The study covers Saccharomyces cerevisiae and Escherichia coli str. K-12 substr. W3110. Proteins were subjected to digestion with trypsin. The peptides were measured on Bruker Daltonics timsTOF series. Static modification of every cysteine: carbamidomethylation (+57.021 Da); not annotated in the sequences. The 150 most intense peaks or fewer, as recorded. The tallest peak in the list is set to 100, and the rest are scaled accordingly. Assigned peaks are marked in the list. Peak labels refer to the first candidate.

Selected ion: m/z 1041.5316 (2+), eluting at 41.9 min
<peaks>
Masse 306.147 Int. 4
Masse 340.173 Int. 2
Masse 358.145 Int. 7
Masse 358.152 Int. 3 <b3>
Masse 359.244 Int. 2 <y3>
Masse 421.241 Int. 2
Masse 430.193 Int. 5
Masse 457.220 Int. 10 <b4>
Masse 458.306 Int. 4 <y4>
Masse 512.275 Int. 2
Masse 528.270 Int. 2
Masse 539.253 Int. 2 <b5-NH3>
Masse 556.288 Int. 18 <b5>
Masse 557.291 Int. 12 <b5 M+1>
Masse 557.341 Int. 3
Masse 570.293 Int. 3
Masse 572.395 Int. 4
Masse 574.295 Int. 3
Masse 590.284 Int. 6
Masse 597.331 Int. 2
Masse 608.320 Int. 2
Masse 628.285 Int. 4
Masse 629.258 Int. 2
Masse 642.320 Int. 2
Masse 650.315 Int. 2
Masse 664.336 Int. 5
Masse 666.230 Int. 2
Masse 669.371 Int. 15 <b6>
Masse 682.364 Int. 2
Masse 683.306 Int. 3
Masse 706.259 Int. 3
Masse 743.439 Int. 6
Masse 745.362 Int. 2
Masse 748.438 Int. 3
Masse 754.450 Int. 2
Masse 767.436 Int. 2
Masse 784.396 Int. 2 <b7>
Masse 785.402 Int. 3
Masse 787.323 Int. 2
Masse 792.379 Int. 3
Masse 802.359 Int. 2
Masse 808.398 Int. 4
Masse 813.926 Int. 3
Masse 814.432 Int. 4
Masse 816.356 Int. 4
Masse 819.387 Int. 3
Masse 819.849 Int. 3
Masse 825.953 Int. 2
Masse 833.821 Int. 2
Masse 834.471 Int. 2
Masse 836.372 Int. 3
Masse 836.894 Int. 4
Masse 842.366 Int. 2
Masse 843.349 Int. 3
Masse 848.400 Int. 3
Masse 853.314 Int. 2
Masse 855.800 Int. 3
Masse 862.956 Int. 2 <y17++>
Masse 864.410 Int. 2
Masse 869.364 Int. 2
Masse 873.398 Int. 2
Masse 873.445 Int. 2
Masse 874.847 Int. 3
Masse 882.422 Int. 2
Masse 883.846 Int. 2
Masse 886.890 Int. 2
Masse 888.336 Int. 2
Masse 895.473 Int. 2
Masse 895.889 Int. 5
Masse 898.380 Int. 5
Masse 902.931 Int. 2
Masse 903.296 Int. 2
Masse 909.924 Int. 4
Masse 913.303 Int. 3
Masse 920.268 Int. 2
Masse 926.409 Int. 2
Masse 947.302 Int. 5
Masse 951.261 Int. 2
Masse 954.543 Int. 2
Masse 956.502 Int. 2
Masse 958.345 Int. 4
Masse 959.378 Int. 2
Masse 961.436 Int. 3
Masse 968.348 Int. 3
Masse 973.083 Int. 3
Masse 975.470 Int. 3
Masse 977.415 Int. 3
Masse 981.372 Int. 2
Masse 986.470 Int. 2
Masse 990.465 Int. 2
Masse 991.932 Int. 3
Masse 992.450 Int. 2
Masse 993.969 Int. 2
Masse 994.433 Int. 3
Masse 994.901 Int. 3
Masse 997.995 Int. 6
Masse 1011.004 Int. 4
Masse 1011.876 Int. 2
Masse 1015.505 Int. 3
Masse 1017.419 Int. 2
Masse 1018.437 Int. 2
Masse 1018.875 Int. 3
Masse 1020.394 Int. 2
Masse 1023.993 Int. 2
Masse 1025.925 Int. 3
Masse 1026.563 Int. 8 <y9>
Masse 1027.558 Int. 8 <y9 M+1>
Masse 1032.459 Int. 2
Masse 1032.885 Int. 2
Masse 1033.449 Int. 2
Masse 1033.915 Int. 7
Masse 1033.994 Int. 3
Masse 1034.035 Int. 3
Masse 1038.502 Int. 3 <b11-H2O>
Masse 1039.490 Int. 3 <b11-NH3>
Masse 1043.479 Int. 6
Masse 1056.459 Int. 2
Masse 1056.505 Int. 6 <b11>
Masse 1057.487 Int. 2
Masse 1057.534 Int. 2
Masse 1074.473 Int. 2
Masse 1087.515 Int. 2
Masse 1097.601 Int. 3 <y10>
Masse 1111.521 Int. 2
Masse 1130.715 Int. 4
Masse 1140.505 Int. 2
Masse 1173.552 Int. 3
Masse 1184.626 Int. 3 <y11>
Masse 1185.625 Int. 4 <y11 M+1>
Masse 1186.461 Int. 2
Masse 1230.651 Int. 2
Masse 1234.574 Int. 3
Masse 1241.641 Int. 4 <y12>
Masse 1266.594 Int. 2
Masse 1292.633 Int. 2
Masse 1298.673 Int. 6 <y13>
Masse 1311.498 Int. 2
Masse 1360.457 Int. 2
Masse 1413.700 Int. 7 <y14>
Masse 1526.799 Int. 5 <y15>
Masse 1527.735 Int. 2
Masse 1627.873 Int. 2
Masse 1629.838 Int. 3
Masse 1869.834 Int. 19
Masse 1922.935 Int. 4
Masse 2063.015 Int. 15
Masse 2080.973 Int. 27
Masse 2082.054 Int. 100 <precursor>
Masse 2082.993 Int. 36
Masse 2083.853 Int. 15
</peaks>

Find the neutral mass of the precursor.
2081.049 Da, obtained as 2 × (m/z − 1.00728).

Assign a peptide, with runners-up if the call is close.
1) GNWVVIDGGSAPENDIVAIR 99%

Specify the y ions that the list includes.
y3, y4, y9, y10, y11, y12, y13, y14, y15 and y17.